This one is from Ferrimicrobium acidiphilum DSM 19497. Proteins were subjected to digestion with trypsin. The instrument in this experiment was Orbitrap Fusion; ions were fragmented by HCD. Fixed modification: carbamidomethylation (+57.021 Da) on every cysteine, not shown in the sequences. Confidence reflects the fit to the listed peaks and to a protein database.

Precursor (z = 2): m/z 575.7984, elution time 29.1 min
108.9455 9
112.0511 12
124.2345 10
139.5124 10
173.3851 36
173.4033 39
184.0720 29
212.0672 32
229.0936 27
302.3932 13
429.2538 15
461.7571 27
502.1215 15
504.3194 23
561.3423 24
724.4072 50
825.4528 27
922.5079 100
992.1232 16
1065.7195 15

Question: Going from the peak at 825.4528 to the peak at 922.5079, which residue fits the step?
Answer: The distance between the peaks is 97.0551, which fits the residue mass of proline (P), 97.0528.

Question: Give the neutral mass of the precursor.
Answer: (m/z − 1.00728) × 2 = 1149.582 Da.

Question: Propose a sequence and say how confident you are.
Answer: NNPTYGPLFK [confident, 99%]

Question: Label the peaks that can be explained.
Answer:
mz,ion
212.07,b2-NH3
229.09,b2
461.76,y8++
504.32,y4
561.34,y5
724.41,y6
825.45,y7
922.51,y8

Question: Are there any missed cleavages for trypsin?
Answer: Zero missed sites.

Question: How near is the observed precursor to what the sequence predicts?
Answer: The deviation from the calculated m/z of 575.7982 is +0.3 ppm.